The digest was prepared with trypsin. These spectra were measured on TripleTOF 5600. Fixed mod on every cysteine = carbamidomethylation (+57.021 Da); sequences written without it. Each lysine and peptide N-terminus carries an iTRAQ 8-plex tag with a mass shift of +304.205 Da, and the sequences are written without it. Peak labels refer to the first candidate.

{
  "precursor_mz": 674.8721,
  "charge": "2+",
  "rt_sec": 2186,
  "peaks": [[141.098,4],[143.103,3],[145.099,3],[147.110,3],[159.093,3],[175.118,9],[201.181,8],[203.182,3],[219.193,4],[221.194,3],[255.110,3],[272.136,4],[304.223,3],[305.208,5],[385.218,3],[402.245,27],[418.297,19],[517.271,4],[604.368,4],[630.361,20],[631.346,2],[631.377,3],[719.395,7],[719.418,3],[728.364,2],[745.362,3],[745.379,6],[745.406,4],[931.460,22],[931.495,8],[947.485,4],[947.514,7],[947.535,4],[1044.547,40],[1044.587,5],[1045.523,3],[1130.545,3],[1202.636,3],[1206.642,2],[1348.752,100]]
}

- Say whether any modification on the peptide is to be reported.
  No reportable modification.

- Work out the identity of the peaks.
  175.118 -> y1 +R, 402.245 -> y3 +LN, 517.271 -> y4 +D, 630.361 -> y5 +L, 745.379 -> y6 +D, 931.460 -> y7 +W, 418.297 -> b1 +L, 604.368 -> b2 +W, 719.395 -> b3 +D, 947.514 -> b5 +LD, 272.136 -> y2-NH3, 385.218 -> y3-NH3, 728.364 -> y6-NH3, 1348.752 -> precursor, 159.093 -> Imm-W

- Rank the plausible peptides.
  - LWDLDLNR 0.99

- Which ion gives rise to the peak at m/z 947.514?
  m/z 947.514 is due to b5, that is, the first 5 residues (LWDLD), charge 1+.

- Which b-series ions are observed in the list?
  b1, b2, b3 and b5.